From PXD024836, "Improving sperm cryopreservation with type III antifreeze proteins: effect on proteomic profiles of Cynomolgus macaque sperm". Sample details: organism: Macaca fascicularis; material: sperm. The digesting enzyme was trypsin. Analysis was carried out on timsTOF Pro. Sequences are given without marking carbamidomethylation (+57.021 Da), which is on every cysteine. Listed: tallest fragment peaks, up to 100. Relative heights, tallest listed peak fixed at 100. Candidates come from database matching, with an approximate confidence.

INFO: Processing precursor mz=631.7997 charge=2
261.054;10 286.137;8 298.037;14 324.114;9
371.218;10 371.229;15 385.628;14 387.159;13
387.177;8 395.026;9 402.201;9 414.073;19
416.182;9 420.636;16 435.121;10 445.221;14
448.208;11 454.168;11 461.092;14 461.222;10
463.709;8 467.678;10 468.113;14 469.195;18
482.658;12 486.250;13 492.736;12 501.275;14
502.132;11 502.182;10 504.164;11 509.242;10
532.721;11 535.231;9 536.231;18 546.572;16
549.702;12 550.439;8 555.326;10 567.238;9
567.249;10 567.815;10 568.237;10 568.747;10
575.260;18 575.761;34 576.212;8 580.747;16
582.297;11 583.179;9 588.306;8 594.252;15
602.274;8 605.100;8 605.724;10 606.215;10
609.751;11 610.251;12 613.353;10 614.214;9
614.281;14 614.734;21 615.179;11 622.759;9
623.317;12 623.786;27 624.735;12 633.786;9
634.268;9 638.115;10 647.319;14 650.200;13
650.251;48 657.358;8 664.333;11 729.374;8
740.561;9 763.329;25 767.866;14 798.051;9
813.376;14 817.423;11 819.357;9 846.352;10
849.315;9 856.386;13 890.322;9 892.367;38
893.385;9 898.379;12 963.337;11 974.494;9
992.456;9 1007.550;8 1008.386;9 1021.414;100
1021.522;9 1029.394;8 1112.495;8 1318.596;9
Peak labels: 371.229 = b3; 535.231 = y4; 536.231 = b9-NH3²⁺; 575.260 = y9²⁺; 613.353 = b5; 650.251 = y5; 763.329 = y6; 892.367 = y7; 1021.414 = y8
Leading candidate: LKEELDACER - 0.99
Error: -9.8 ppm
Bonds covered: 6 of 9
Observed mass: 1261.585 Da
Specificity: one end was not made by the enzyme